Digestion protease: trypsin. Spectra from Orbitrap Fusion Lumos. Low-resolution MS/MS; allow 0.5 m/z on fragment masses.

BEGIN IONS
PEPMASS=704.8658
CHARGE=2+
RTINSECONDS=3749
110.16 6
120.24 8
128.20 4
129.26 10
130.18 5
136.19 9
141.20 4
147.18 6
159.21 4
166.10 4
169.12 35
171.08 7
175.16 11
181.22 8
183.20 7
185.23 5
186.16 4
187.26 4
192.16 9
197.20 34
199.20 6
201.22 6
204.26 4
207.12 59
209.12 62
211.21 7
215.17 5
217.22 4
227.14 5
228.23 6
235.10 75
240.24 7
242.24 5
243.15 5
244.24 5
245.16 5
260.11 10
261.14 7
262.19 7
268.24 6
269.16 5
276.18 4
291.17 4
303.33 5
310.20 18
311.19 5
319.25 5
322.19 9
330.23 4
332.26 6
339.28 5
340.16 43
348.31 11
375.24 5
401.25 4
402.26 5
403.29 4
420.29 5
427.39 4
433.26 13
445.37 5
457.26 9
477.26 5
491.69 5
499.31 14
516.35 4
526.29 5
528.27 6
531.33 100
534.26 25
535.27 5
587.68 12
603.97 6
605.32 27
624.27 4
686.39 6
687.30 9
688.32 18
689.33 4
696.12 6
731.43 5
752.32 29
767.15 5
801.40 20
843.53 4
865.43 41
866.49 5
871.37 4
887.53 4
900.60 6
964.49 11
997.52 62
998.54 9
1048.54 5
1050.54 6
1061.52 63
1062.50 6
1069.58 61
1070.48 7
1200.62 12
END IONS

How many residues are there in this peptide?
14 residues.

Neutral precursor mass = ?
In daltons, 1407.717, from (m/z − 1.00728) × 2.

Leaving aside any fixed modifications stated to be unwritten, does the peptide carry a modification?
Yes. The peptide carries the following: oxidation on M7.

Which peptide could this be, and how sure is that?
SFLPVIM(ox)AGGTGSR, 0.99

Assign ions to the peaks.
y1 (175.16); a2 (207.12); b2 (235.10); y2-H2O (244.24); y2 (262.19); y3 (319.25); b3-H2O (330.23); b3 (348.31); y4-H2O (402.26); y4 (420.29); y9++ (433.26); b4 (445.37); y5 (477.26); b5-H2O (526.29); y11++ (531.33); y6 (534.26); y6 isotope (535.27); y12++ (587.68); y7 (605.32); y8 (752.32); y9 (865.43); y9 isotope (866.49); y10 (964.49); y11 (1061.52); y11 isotope (1062.50)

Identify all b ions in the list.
b2, b3 and b4.

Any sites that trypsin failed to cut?
Zero.

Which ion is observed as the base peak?
For m/z 531.33, the assignment is y11++: the last 11 residues (PVIMAGGTGSR), charge 2+.